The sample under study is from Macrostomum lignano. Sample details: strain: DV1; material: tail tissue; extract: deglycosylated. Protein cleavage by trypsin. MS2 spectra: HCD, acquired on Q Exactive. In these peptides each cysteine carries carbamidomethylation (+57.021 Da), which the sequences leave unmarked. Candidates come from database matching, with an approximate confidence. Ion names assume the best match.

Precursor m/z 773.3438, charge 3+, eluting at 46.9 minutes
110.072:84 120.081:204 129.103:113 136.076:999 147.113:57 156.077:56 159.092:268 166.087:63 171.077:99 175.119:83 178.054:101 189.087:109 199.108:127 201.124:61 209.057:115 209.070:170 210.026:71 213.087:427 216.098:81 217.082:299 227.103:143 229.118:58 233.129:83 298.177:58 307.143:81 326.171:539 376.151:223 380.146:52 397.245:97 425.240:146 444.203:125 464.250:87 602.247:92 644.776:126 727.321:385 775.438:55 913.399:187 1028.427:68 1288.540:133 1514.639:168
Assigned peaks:
y1 +K: 147.113
y2 +C: 307.143
y3 +H: 444.203
y6 +PAD: 727.321
y7 +W: 913.399
y8 +D: 1028.427
y10 +PY: 1288.540
y10^2: 644.776
y12 +PE: 1514.639
b2 +TD: 217.082
b3 +Y: 380.146
y1-H2O: 129.103
a2: 189.087
PE-CO internal: 199.108
DI-CO internal: 201.124
PD internal: 213.087
PE internal: 227.103
DI internal: 229.118
PDI internal: 326.171
DYP internal: 376.151
PDIV internal: 425.240
PEPYD internal: 602.247
imm H: 110.072
imm Y: 136.076
imm W: 159.092
Putative peptide: TDYPDIVPEPYDWPADHCK
Estimated probability: 0.99
Other candidates: none
Modified residues: only the fixed ones; Monoisotopic mass: 2316.9997 Da; Precursor error: +4.2 ppm; Intensity explained: 78%; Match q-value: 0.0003